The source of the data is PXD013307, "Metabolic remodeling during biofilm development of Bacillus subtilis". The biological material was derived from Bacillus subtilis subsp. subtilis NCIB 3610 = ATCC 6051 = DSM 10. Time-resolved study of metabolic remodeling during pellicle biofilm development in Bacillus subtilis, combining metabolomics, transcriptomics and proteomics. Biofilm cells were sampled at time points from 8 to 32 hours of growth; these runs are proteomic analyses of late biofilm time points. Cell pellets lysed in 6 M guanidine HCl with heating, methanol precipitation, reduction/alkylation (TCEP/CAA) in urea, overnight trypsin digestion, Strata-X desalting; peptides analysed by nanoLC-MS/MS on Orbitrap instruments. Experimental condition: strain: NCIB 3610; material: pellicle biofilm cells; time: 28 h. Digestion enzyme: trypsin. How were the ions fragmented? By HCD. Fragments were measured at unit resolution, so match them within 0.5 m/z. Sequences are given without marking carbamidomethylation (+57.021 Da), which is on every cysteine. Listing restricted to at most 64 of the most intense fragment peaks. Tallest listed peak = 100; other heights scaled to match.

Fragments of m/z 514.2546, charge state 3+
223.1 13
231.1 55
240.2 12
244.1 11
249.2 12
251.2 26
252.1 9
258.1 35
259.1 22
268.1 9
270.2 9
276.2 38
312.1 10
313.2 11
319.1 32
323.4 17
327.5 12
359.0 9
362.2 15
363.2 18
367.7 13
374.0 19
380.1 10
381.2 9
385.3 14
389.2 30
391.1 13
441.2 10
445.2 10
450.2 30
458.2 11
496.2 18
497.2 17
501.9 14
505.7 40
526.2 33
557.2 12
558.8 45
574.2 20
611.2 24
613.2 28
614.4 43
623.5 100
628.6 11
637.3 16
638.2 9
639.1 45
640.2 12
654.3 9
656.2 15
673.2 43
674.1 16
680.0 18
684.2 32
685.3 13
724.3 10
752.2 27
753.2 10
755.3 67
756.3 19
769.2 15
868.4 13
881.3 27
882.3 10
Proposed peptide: SKEDNVLAAYSSEK (99%)
Monoisotopic mass: 1539.7417 Da | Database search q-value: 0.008 | From protein: Uncharacterized lipoprotein YdeJ (ydeJ, P96667) | Taxon: Bacillus subtilis | Measured neutral mass: 1539.742 Da
Assignments:
| m/z | ion |
|---|---|
| 276.2 | y2 |
| 363.2 | y3 |
| 450.2 | y4 |
| 613.2 | y5 |
| 684.2 | y6 |
| 755.3 | y7 |
| 868.4 | y8 |
| 231.1 | b4²⁺ |
| 574.2 | b5 |
| 673.2 | b6 |
| 557.2 | b5-NH3 |
| 656.2 | b6-NH3 |
| 674.1 | b6 M+1 |
| 685.3 | y6 M+1 |
| 756.3 | y7 M+1 |